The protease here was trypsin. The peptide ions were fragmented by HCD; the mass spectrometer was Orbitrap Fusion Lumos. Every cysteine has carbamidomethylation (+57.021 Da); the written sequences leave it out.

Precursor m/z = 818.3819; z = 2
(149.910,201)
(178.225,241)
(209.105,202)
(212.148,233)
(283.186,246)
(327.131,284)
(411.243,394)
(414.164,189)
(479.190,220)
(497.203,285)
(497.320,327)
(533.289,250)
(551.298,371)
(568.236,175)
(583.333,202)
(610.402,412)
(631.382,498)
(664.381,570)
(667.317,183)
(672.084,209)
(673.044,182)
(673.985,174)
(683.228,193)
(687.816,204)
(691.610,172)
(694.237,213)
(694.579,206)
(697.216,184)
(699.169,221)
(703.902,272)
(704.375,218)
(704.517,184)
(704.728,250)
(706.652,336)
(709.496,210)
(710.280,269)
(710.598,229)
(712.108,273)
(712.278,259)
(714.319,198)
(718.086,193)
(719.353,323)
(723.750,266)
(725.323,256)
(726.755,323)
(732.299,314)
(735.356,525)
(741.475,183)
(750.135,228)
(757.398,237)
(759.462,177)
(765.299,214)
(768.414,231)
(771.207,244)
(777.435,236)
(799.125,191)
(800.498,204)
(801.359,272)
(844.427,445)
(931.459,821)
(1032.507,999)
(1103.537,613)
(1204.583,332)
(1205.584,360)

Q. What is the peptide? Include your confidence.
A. EGTGSTATSSSSTAGAAGK(+8), probability 99%

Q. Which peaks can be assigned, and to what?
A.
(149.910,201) none
(178.225,241) none
(209.105,202) none
(212.148,233) y(2)
(283.186,246) y(3)
(327.131,284) b(4)-H2O
(411.243,394) y(5)
(414.164,189) b(5)-H2O
(479.190,220) none
(497.203,285) none
(497.320,327) none
(533.289,250) none
(551.298,371) none
(568.236,175) none
(583.333,202) y(7)
(610.402,412) none
(631.382,498) none
(664.381,570) none
(667.317,183) none
(672.084,209) none
(673.044,182) none
(673.985,174) none
(683.228,193) none
(687.816,204) none
(691.610,172) none
(694.237,213) none
(694.579,206) none
(697.216,184) none
(699.169,221) none
(703.902,272) none
(704.375,218) none
(704.517,184) none
(704.728,250) none
(706.652,336) none
(709.496,210) none
(710.280,269) none
(710.598,229) none
(712.108,273) none
(712.278,259) none
(714.319,198) none
(718.086,193) none
(719.353,323) none
(723.750,266) none
(725.323,256) none
(726.755,323) none
(732.299,314) none
(735.356,525) none
(741.475,183) none
(750.135,228) none
(757.398,237) y(9)
(759.462,177) none
(765.299,214) none
(768.414,231) none
(771.207,244) none
(777.435,236) none
(799.125,191) none
(800.498,204) none
(801.359,272) none
(844.427,445) y(10)
(931.459,821) y(11)
(1032.507,999) y(12)
(1103.537,613) y(13)
(1204.583,332) y(14)
(1205.584,360) y(14) isotope

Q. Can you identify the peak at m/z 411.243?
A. For m/z 411.243, the assignment is y(5): the last 5 residues (GAAGK), charge 1+.

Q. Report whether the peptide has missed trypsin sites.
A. Missed sites: 0.

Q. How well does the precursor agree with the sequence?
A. Taking 818.3810 as the calculated m/z, the error equals +1.1 ppm.